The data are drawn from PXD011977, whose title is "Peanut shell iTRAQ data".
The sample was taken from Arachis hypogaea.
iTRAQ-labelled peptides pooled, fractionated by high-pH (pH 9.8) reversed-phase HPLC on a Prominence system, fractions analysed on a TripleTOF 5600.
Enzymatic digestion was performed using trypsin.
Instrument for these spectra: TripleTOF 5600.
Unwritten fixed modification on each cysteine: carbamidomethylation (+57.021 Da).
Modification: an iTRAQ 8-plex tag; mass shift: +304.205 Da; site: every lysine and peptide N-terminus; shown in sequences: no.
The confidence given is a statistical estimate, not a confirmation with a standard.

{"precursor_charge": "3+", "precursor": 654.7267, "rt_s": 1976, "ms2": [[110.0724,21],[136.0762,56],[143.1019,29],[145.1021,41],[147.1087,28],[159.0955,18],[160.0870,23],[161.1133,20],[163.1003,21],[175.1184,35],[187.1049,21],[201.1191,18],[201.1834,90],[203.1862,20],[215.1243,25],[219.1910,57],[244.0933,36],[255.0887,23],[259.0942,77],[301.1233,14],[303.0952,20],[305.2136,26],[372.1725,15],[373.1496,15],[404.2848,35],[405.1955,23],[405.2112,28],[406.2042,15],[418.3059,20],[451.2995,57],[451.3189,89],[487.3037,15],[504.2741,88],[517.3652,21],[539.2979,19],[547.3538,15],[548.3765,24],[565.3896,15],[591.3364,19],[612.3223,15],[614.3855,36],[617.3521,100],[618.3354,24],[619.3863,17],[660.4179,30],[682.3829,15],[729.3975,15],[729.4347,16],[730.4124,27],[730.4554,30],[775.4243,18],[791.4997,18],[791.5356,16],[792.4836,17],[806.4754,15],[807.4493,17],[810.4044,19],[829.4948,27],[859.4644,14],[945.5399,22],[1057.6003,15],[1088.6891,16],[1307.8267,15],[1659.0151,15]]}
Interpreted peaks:
- 175.1184: y1+
- 791.4997: y4+
- 1088.6891: y7+
- 404.2848: b1+
- 517.3652: b2+
- 945.5399: b6+
- 305.2136: cleaved tag
Suggested sequence: VLEEVALIPSKR (confidence 0.90)
Theoretical neutral mass: 1961.2135 Da
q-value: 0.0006
Measured neutral mass: 1961.158 Da
Order not fixed by the main ion series: E3-V5, P9-K11